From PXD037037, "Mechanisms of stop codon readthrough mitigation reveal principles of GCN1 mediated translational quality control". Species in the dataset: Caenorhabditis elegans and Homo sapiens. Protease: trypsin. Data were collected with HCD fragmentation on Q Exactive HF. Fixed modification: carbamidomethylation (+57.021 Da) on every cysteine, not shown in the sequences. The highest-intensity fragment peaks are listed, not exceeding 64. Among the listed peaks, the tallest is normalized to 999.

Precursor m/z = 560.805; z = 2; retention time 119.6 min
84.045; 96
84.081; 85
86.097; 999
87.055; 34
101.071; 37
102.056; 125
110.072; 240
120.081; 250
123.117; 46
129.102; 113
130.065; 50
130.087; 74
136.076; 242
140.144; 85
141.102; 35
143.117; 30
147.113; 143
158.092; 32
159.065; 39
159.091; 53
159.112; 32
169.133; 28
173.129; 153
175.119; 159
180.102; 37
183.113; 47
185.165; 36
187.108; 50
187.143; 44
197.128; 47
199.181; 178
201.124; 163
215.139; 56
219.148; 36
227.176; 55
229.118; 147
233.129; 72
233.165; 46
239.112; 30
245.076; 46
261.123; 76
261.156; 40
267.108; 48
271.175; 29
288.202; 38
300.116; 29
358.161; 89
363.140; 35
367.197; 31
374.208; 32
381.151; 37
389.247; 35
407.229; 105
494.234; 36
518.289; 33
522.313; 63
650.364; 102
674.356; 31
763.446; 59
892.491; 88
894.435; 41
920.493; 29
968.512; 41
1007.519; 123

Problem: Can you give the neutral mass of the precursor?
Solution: Take the m/z, subtract 1.00728, multiply what remains by 2, and you get 1119.595 Da.

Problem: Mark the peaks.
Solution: imm(E-H2O) = 84.045; imm(L/I) = 86.097; imm(Q) = 101.071; imm(E) = 102.056; imm(F) = 120.081; y1-NH3 = 158.092; y1 = 175.119; a2 = 201.124; b2 = 229.118; int. DE = 245.076; y2-NH3 = 271.175; y2 = 288.202; b3 = 358.161; y5 = 650.364; y6 = 763.446; y7 = 892.491; y8 = 1007.519

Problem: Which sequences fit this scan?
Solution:
- IDELQSFLR (99%)

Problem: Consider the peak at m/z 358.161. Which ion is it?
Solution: At m/z 358.161: b3, corresponding to the first 3 residues (IDE), charge 1+.

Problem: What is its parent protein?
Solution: 4Fe-4S ferredoxin-type domain-containing protein (cid-1, Q09409, Caenorhabditis elegans), residues 1034 to 1042.